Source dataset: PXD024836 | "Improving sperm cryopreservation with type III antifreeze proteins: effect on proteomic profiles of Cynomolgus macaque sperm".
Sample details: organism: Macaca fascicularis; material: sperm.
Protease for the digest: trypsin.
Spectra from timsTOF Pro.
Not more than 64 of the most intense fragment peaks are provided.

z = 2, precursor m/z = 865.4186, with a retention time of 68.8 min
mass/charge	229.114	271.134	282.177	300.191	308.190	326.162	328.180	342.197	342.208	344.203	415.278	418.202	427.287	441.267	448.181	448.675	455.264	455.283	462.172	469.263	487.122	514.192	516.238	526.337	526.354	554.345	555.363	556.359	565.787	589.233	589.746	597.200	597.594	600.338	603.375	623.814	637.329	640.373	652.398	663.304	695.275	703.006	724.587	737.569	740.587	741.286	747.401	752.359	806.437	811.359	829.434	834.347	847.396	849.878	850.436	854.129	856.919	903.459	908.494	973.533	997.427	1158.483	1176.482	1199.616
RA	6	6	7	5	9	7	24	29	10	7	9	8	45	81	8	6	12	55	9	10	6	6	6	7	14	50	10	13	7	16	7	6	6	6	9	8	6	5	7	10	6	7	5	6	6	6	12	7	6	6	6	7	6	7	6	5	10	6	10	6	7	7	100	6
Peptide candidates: {"IIDLVPWDDGSTHVY": "65%"}
Measured neutral mass: 1728.823 Da
Interpreted peaks:
* 328.180 = internal DLV
* 342.197 = b3+
* 418.202 = y3+
* 427.287 = a4+
* 441.267 = internal IDLV
* 455.283 = b4+
* 526.354 = a5+
* 554.345 = b5+
* 663.304 = y6+
* 856.919 = p-NH3++
* 1158.483 = y10-H2O+
* 1176.482 = y10+